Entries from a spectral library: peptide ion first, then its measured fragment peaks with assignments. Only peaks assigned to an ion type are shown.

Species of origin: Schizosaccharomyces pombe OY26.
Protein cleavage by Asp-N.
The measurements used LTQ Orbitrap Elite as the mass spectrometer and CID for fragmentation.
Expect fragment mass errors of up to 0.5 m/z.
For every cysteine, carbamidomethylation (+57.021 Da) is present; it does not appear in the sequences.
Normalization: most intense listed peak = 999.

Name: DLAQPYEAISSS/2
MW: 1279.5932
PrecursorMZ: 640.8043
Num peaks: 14
201.04 176 a2
229.15 220 b2
280.16 128 y3
300.14 250 b3
428.21 383 b4
464.24 286 y5
817.31 999 b7
818.39 378 b7 isotope
853.38 905 y8
854.51 453 y8 isotope
888.46 176 b8
1001.46 548 b9
1002.54 317 b9 isotope
1088.51 104 b10
Confidence in the match: very high

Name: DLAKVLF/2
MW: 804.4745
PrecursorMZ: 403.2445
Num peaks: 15
120.07 49 imm. F
166.06 145 y1
201.07 485 a2
229.06 275 b2
279.12 24 y2
300.10 59 b3
345.74 23 y6^2
361.20 24 y3-17
506.30 107 y4
527.37 27 b5
577.35 999 y5
578.33 95 y5 isotope
622.41 108 b6-18
640.40 253 b6
641.52 20 b6 isotope
Confidence in the match: very high

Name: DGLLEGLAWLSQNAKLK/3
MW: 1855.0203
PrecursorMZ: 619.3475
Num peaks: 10
258.07 32 a3
286.09 63 b3
399.20 28 b4
528.26 28 b5
579.98 41 y10^2
665.10 364 y12^2
729.64 735 y13^2
769.35 46 b8
786.15 999 y14^2
842.55 21 y15^2
Confidence in the match: very high